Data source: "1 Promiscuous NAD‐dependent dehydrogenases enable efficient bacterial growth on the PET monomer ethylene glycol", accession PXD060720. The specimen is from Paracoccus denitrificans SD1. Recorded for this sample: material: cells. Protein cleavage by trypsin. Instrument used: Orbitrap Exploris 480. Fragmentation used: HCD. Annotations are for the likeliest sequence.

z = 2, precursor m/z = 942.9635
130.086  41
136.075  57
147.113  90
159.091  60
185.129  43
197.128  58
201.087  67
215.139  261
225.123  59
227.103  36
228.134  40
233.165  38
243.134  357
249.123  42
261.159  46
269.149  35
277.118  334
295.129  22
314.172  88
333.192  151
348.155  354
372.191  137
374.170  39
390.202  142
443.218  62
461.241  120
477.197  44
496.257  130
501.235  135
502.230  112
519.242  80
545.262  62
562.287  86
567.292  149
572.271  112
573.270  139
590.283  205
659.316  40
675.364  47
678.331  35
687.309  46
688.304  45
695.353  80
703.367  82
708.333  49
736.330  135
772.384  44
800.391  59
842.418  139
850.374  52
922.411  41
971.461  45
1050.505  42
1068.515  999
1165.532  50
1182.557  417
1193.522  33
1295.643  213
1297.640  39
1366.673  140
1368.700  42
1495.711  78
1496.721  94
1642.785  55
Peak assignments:
y1-NH3 130.086
imm. Y 136.075
y1 147.113
imm. W 159.091
internal AL 185.129
internal EA 201.087
a2 215.139
b2-H2O 225.123
internal PE 227.103
internal LN 228.134
internal LF-CO 233.165
b2 243.134
internal FE-CO 249.123
internal LF 261.159
internal FE 277.118
internal EAL 314.172
y2 333.192
internal FEA 348.155
b3-H2O 372.191
internal PEF 374.170
b3 390.202
internal LFEA 461.241
y3 496.257
b4-H2O 501.235
internal PEFQ 502.230
b4 519.242
a5 562.287
y4 567.292
b5-H2O 572.271
internal PEFQA 573.270
b5 590.283
y5-NH3 678.331
y5 695.353
b6 703.367
internal PEFQAY 736.330
b7-NH3 800.391
y6 842.418
y7 971.461
y8-H2O 1050.505
y8 1068.515
y9-NH3 1165.532
y9 1182.557
y10 1295.643
y11 1366.673
y12 1495.711
y12+i 1496.721
y13 1642.785
Proposed sequence: ELFEALNPEFQAYWK (99%)
Mods: none | Formula: C91H125N19O25 | Precursor mass error: +1.6 ppm | Bonds covered: 13 of 14 | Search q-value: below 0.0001 | Source protein: Sulfate ABC transporter, periplasmic sulfate-binding protein (Pden_1798, A1B301) | Organism: Paracoccus denitrificans | Precursor neutral mass: 1883.912 Da